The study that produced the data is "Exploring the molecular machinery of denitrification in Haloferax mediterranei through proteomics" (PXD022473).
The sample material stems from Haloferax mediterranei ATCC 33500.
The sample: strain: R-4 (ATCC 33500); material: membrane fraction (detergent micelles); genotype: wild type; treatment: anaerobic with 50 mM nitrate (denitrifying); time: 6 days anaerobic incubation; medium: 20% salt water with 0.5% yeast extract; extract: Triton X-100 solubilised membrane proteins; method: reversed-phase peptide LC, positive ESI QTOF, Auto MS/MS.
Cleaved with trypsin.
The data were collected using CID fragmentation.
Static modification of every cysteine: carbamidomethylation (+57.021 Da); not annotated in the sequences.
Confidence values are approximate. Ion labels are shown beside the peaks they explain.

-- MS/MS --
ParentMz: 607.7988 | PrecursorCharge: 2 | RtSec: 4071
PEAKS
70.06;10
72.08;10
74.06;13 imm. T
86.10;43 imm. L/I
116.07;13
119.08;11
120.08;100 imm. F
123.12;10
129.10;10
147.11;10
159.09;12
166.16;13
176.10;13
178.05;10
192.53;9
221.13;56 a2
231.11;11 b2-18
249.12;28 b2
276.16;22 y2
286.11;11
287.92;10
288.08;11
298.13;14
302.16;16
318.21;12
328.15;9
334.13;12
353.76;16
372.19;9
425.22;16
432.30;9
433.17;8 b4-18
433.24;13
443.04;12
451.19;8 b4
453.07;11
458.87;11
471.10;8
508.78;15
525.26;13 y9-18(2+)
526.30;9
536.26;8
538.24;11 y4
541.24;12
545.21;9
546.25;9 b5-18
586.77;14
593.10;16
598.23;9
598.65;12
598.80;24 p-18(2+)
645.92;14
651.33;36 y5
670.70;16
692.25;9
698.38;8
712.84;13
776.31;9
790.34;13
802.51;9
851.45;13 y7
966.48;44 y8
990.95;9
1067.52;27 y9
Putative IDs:
  FTDSILFDEK	99%
Modifications: none; Molecular formula: C56H83N11O19; Calculated monoisotopic mass: 1213.5867 Da; Explained intensity: 47%; Bond coverage: 7 of 9; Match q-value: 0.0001; Source protein: Aminopeptidase (ampS, I3R5R4); Taxon: Haloferax mediterranei; Measured neutral mass: 1213.583 Da; Order taken from the database: F7-D8, E9-K10